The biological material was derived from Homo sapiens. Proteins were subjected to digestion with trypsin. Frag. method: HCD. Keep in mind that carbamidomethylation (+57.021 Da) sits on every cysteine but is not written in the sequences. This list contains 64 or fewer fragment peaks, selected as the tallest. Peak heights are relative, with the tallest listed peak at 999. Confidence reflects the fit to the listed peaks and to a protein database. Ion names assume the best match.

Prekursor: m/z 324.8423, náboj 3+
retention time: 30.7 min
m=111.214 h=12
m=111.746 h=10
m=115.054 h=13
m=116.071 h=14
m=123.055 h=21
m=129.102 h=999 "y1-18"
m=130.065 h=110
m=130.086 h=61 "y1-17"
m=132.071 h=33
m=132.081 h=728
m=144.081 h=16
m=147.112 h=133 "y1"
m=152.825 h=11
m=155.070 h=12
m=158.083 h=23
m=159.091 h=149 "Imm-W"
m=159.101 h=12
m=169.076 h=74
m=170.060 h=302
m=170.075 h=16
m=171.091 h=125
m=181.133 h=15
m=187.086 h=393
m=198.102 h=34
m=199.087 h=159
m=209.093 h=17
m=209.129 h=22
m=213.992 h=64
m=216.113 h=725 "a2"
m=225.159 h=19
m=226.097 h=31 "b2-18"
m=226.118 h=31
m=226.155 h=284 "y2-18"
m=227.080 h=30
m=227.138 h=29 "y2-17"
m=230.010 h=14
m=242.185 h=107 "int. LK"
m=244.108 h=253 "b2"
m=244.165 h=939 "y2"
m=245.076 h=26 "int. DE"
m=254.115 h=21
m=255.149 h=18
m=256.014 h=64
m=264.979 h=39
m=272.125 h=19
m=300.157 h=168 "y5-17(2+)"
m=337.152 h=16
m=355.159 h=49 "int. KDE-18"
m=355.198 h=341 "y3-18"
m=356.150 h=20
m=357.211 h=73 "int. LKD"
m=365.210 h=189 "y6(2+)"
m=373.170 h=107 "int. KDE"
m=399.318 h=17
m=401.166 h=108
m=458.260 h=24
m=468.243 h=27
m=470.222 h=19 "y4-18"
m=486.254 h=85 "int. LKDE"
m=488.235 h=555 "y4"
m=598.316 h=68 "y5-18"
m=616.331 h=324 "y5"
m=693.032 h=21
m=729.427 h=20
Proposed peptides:
  GWLKDEPK (firm, 99%)
PTMs: none
Elemental formula: C45H69N11O13
Theoretical neutral mass: 971.5076 Da
Error: -2.6 ppm
Intensity explained: 68%
Measured neutral mass: 971.505 Da
Residues the ladder does not order: G1-W2, D5-E6